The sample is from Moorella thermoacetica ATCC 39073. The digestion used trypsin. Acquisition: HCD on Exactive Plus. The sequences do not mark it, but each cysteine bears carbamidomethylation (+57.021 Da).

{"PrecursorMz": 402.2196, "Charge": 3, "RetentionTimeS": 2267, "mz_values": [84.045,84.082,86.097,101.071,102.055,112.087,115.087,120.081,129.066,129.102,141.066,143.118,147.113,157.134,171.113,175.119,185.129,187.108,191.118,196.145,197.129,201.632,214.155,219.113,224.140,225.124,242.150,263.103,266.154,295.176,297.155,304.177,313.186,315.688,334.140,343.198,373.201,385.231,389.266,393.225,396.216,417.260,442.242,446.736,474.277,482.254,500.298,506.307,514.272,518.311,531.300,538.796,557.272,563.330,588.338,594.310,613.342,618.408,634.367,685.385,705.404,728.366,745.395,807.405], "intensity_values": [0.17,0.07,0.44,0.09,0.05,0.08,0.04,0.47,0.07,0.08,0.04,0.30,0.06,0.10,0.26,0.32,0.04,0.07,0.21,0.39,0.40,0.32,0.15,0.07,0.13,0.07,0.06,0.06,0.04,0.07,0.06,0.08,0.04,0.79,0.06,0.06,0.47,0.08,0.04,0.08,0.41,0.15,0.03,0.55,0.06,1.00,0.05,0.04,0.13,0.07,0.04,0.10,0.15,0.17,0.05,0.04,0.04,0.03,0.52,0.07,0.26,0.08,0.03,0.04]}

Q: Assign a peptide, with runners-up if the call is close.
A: QLAFDVEARR
Estimated confidence: near certain, 99%

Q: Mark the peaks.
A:
m/z 482.254: y8++
m/z 315.688: y5++
m/z 446.736: y7++
m/z 373.201: y6++
m/z 120.081: immonium F
m/z 86.097: immonium L/I
m/z 396.216: p-H2O+++
m/z 175.119: y1
m/z 201.632: y3++
m/z 191.118: internal-AF-CO
m/z 84.045: immonium E-H2O
m/z 557.272: b5-H2O
m/z 214.155: a2
m/z 224.140: b2-H2O
m/z 514.272: y4-NH3
m/z 538.796: y9++
m/z 157.134: internal-LA-CO
m/z 101.071: a1
m/z 728.366: y6-NH3
m/z 112.087: immonium R-NH3
m/z 385.231: y3-NH3
m/z 225.124: b2-NH3
m/z 219.113: internal-AF
m/z 295.176: b3-H2O
m/z 334.140: internal-AFD
m/z 242.150: b2
m/z 263.103: internal-FD
m/z 102.055: immonium E
m/z 531.300: y4
m/z 266.154: y4++
m/z 613.342: y5-NH3
m/z 185.129: internal-LA
m/z 313.186: b3
m/z 442.242: b4-H2O
m/z 745.395: y6
Probable second peptide in the scan: VAAGLAFR (2+), giving b2 171.113, y3 393.225, y4 506.307, y5 563.330, y6 634.367, y7 705.404